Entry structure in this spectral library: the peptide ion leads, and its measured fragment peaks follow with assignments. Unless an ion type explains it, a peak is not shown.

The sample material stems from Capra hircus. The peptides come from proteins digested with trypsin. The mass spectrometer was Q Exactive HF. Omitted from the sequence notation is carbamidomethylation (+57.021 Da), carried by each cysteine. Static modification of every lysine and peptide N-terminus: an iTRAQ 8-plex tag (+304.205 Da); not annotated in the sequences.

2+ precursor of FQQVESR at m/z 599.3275
• 101.071 : 172 imm(Q)
• 112.087 : 173 imm(R-NH3)
• 158.093 : 201 y1-NH3
• 175.119 : 555 y1
• 245.125 : 244 y2-NH3
• 262.151 : 1000 y2
• 391.195 : 136 y3
• 424.282 : 148 a1
• 452.275 : 326 b1
• 490.266 : 135 y4
• 580.335 : 260 b2
• 618.318 : 194 y5
• 708.393 : 298 b3
• 729.350 : 182 y6-NH3
• 746.374 : 406 y6
Match probability: 99%

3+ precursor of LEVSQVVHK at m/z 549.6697
• 101.071 : 129 imm(Q)
• 102.055 : 40 imm(E)
• 110.071 : 1000 imm(H)
• 216.098 : 70 int. SQ
• 237.135 : 35 int. VH
• 294.690 : 284 y2++
• 305.209 : 126 intact tag
• 315.166 : 35 int. VSQ
• 418.293 : 228 b1
• 451.314 : 523 y1
• 519.340 : 43 a2
• 547.335 : 496 b2
• 588.373 : 263 y2
• 618.410 : 36 a3
• 646.404 : 230 b3
• 687.442 : 97 y3
• 715.424 : 140 b4-H2O
• 733.434 : 163 b4
• 833.499 : 61 a5
• 843.484 : 112 b5-H2O
• 861.494 : 315 b5
• 960.562 : 94 b6
Match probability: 99%

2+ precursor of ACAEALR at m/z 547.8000
• 102.055 : 99 imm(E)
• 112.087 : 115 imm(R-NH3)
• 158.093 : 229 y1-NH3
• 175.119 : 1000 y1
• 271.177 : 187 y2-NH3
• 280.166 : 145 y5++
• 359.241 : 385 y3
• 376.246 : 376 b1
• 488.282 : 102 y4
• 536.278 : 154 b2
• 559.320 : 216 y5
• 607.315 : 209 b3
• 719.350 : 302 y6
• 736.357 : 421 b4
• 807.394 : 231 b5
Match probability: 99%